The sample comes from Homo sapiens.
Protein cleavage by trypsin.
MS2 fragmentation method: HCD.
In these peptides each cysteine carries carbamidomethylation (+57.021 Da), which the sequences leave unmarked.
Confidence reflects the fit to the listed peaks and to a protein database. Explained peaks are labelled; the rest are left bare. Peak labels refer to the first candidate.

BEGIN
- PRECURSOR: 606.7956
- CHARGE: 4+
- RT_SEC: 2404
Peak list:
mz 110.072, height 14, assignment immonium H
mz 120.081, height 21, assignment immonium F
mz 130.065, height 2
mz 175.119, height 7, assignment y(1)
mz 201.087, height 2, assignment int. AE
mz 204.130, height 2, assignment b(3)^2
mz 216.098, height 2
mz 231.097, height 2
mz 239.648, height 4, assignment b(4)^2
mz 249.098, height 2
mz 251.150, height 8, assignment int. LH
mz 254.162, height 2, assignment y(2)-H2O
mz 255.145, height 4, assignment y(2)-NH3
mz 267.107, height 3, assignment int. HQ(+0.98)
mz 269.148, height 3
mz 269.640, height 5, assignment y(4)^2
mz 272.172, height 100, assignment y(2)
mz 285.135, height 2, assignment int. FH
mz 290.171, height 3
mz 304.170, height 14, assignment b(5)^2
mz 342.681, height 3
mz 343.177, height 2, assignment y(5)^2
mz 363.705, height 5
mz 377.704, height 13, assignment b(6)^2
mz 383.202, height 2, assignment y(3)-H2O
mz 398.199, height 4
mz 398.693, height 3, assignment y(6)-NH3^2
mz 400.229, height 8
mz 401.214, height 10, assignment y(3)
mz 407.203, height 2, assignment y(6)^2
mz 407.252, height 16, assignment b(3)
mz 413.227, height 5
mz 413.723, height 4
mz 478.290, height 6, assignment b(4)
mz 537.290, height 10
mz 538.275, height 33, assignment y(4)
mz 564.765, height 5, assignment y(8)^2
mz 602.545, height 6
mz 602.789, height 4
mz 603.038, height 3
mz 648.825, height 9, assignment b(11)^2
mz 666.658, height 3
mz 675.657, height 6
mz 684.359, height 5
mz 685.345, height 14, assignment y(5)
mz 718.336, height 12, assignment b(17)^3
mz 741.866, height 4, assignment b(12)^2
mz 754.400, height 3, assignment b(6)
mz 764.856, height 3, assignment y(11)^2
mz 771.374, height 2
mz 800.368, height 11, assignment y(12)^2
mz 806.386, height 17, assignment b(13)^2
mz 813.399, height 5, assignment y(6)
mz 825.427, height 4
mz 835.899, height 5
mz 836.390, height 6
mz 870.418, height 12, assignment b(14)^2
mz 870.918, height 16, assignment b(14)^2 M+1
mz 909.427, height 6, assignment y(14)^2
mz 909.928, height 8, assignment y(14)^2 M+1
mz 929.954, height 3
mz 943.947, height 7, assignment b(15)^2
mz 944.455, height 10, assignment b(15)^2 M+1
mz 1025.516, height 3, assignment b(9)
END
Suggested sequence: RLHAEFAAERDWEQFHQ(+0.98)PR (prob. 0.80); RLHAEFAAERDWEQ(+0.98)FHQPR (prob. 0.20)
Localization is not certain.
Protein's organism: Homo sapiens
Observed mass: 2423.153 Da